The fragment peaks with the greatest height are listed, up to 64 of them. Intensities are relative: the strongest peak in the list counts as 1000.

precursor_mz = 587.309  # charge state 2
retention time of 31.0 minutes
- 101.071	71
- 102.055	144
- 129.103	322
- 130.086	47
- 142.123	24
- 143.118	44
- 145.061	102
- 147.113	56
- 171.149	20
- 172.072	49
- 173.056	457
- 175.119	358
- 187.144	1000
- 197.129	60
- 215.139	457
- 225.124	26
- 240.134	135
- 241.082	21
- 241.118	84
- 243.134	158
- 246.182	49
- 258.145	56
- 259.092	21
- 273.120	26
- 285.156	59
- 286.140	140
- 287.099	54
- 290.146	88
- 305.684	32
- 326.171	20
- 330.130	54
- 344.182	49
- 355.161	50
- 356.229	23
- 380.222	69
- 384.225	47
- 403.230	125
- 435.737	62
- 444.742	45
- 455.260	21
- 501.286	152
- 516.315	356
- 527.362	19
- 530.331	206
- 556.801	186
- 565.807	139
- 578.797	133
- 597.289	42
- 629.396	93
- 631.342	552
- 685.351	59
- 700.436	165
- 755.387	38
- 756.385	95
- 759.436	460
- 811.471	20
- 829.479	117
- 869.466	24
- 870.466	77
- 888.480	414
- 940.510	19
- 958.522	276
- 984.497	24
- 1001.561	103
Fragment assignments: y1 175.119, y2 290.146, y3 403.230, y4 516.315, y5 631.342, y6 759.436, y6++ 380.222, y7 888.480, y7++ 444.742, y8 1001.561, y8++ 501.286, b1 173.056, b2 286.140, y2-NH3 273.120, y7-H2O 870.466, y7-H2O++ 435.737, a1 145.061, a2 258.145, prec-NH3++ 578.797, internal LE-CO 215.139, internal LE-H2O 225.124, internal LE 243.134, immonium E 102.055
First choice: (carb)-ELEKDLIDR
Chance of being right: 90%
Molecular formula: C49H84N14O19; Matched intensity: 54%; Backbone bonds with an ion: 8 of 8; Precursor neutral mass: 1172.603 Da

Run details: Species of origin: Mus musculus. Sample details: strain: NIH3T3; material: cell lysate; extract: biotinylated 20(S)-hydroxycholesterol probe pulldown. Peptides were generated by digestion with trypsin. Fragmentation used: HCD.